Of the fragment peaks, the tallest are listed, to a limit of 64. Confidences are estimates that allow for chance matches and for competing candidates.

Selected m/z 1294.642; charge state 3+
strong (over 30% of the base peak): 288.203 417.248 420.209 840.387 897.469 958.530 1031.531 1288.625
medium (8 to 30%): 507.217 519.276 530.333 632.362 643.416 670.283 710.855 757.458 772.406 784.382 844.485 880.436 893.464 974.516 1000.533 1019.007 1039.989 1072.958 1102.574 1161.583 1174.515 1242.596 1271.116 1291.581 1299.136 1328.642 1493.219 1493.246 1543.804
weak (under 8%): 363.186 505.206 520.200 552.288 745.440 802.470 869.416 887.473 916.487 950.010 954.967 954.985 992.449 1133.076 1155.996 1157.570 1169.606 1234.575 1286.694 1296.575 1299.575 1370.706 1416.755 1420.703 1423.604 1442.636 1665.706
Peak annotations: b(8) = 897.469, y(3) = 417.248, y(2) = 288.203, b(11) = 1288.625, y(8) = 958.530, y(25)++ = 1493.219, y(6) = 757.458, y(4) = 530.333, y(7) = 844.485, b(8)-NH3 = 880.436, y(17)++ = 1000.533, y(5) = 643.416, y(13) = 1543.804, b(7) = 784.382, y(15)++ = 893.464, y(13)++ = 772.406, y(16)++ = 950.010, b(10) = 1157.570, y(11) = 1286.694
Sequences that fit:
1. ILDVNDNIPYMEQSSYTIEIQENTLNSNLLEIR - 0.99
Formula: C168H269N43O60S | Monoisotopic mass: 3880.9041 Da | Explained intensity: 44% | Cleavages seen: 16 of 32 | Source protein: Desmoglein-1 (DSG1, Q02413) | Protein's organism: Homo sapiens | Neutral mass: 3880.904 Da

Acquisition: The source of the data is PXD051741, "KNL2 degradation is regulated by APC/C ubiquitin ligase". The sample material stems from Arabidopsis thaliana. The study asks how the kinetochore protein KNL2 is degraded in Arabidopsis and tests the role of the APC/C ubiquitin ligase. Tagged KNL2 was affinity-purified from Arabidopsis suspension cells, and the co-purified proteins were identified by gel-based LC-MS/MS to find interaction partners, including ubiquitin-pathway proteins. Recorded for this sample: extract: IgG bead affinity purification, in-gel tryptic digest. The peptides result from digestion with trypsin. Recorded on maXis.